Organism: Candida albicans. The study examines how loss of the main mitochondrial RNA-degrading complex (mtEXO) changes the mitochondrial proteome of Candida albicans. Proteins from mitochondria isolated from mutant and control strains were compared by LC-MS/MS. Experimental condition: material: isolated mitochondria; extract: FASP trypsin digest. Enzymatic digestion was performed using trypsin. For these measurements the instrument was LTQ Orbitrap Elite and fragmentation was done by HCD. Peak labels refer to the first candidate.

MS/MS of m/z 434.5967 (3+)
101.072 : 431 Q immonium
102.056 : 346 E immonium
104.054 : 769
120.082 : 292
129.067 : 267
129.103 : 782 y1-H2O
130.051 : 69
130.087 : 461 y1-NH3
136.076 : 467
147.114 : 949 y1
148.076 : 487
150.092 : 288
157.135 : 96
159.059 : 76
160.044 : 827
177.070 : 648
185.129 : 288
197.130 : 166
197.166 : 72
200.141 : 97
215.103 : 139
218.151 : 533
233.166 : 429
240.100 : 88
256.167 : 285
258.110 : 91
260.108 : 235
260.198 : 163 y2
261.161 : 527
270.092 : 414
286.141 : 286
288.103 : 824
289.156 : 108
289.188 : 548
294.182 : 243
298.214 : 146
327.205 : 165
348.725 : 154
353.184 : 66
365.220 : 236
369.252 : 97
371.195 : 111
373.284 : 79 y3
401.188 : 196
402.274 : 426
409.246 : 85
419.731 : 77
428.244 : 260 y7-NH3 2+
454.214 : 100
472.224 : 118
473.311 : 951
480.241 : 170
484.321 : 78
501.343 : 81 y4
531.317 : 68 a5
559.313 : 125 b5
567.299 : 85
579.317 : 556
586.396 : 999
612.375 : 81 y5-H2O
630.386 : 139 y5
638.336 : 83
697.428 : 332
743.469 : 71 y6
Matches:
1. KISTELEQLLK - highly likely, 90%
PTMs: none
Molecular formula: C58H104N14O19
Calculated monoisotopic mass: 1300.7602 Da
Precursor mass error: +6.2 ppm
Explained intensity: 21%
Cleavages seen: 6 of 10
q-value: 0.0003
Stretches of unproven order: K1-E5